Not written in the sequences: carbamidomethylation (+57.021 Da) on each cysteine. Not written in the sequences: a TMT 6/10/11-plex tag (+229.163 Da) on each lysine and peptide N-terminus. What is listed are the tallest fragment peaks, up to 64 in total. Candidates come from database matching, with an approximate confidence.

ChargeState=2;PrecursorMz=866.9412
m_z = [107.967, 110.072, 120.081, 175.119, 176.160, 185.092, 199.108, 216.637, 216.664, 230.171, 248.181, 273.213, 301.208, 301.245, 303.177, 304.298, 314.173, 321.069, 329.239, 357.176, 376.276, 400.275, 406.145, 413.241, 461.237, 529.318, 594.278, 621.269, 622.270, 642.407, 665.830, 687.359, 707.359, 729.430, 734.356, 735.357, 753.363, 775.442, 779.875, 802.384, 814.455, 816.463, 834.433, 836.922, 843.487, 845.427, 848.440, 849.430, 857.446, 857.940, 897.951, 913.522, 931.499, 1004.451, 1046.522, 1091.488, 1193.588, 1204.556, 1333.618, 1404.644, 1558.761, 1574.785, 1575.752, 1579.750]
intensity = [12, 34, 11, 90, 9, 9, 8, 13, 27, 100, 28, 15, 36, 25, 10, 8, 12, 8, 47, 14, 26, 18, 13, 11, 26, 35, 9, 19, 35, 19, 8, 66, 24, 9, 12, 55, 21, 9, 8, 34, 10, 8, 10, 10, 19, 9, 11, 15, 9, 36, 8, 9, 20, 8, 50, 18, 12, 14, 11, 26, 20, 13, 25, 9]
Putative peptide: VAELSSDDFHLDR [0.99]
Molecular formula: C72[13C]4H118N19[15N]O26
Calculated mass: 1731.8631 Da
Precursor mass error: +2.8 ppm
Intensity explained: 55%
Cleavages seen: 11 of 12
Source protein: Golgi apparatus protein 1 (Glg1, Q62638)
Protein positions: 290-302
Taxon: Rattus norvegicus
Precursor neutral mass: 1731.868 Da
Order taken from the database: L11-D12
What each peak is: 110.07: imm(H), 120.08: imm(F), 175.12: y1, 230.17: cleaved tag, 301.25: a1, 314.17: internal AEL, 329.24: b1, 400.28: b2, 529.32: b3, 594.28: y10-17(2+), 642.41: b4, 665.83: b10(2+), 687.36: y5, 729.43: b5, 779.88: b12(2+), 802.38: y6, 816.46: b6, 857.94: precursor-18(2+), 931.50: b7, 1004.45: y8, 1046.52: b8, 1091.49: y9, 1193.59: b9, 1204.56: y10, 1333.62: y11, 1404.64: y12, 1558.76: b12

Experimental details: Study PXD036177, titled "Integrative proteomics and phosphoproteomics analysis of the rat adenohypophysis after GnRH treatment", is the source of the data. The sample was prepared from Rattus norvegicus. Experimental condition: material: adenohypophysis; multiplexed conditions: negative control and GnRH (gonadorelin) treated. Protein digestion was performed with trypsin. Fragmentation was carried out by HCD, with Q Exactive HF as the instrument.